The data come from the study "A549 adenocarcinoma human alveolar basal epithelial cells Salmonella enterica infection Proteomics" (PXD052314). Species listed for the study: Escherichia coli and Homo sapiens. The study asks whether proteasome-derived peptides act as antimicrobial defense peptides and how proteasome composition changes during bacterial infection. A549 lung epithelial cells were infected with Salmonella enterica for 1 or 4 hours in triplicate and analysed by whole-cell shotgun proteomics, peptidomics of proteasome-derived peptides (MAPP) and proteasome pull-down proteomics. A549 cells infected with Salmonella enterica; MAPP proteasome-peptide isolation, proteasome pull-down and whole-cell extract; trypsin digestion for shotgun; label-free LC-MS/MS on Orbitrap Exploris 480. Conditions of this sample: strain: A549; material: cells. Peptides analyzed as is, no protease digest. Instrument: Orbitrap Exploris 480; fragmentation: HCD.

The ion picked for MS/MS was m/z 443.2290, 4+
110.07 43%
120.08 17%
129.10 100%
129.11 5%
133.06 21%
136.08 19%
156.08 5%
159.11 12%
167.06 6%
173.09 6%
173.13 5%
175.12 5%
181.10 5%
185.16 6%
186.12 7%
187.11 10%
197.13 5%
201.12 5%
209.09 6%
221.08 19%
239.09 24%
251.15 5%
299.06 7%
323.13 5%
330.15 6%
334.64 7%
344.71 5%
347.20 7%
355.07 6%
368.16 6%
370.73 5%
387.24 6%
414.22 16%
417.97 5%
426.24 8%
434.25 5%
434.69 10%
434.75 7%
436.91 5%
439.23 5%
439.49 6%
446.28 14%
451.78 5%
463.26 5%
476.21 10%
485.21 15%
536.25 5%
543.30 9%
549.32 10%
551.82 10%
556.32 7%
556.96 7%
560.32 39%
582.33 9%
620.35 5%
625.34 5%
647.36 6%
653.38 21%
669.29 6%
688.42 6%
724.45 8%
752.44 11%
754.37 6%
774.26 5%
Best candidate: THEYHAETIKNVRTA
ID confidence: 0.99
Also possible: n/a
Modified residues: none
Molecular formula: C76H120N24O25
Theoretical neutral mass: 1768.8856 Da
Precursor mass error: +0.7 ppm
Cleavages seen: 10 of 14
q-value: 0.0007
Protein: Pyruvate kinase PKM (PKM, P14618)
Location: 80-94
Measured neutral mass: 1768.887 Da
Stretches of unproven order: H2-E3, A6-E7, R13-A15
What each peak is:
347.20,y3+
446.28,y4+
560.32,y5+
688.42,y6+
344.71,y6++
451.78,y8++
551.82,y10++
620.35,y11++
556.96,y14+++
417.97,y14++++
368.16,b3+
334.64,b5++
434.69,b7++
485.21,b8++
173.09,y2-H2O+
543.30,y5-NH3+
476.21,b8-H2O++
110.07,imm H
129.11,imm R
136.08,imm Y